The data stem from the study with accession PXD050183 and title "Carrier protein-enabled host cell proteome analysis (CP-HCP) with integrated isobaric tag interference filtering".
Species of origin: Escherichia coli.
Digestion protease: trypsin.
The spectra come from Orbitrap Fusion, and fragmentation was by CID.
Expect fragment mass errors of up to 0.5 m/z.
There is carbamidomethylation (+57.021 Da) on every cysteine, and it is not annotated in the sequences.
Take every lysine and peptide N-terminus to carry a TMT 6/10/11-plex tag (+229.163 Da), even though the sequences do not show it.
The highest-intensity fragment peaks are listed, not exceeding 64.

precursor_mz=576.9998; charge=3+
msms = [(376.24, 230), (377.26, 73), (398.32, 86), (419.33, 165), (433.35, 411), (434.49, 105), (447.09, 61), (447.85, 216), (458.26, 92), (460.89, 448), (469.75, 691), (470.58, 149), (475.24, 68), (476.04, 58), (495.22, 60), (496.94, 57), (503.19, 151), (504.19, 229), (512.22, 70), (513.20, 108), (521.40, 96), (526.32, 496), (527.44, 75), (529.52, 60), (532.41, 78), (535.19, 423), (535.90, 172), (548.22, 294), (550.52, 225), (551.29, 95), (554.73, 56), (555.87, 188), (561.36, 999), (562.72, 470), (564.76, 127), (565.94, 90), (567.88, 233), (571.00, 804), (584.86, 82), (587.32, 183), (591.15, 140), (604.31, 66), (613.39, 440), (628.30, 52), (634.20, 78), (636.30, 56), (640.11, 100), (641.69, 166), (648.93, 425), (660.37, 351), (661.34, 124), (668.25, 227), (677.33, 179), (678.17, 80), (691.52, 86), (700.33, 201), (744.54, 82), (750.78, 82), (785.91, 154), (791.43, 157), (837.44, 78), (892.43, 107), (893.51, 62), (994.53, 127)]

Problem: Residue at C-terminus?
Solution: It is lysine (K).

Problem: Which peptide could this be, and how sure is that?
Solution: IDELHTMVGAGK, 0.99

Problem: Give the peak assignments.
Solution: 376.24 y1 +K | 433.35 y2 +G | 504.19 y3 +A | 561.36 y4 +G | 660.37 y5 +V | 791.43 y6 +M | 892.43 y7 +T | 636.30 y10^2+ +ELH | 458.26 b2 +ID | 587.32 b3 +E | 700.33 b4 +L | 837.44 b5 +H | 419.33 b5^2+ | 469.75 b6^2+ +T | 535.19 b7^2+ +M | 584.86 b8^2+ +V | 613.39 b9^2+ +G | 648.93 b10^2+ +A | 677.33 b11^2+ +G | 460.89 b6-H2O^2+ | 526.32 b7-H2O^2+ | 604.31 b9-H2O^2+ | 571.00 parent-H2O^3+ | 377.26 y1 13C | 434.49 y2 13C | 661.34 y5 13C | 893.51 y7 13C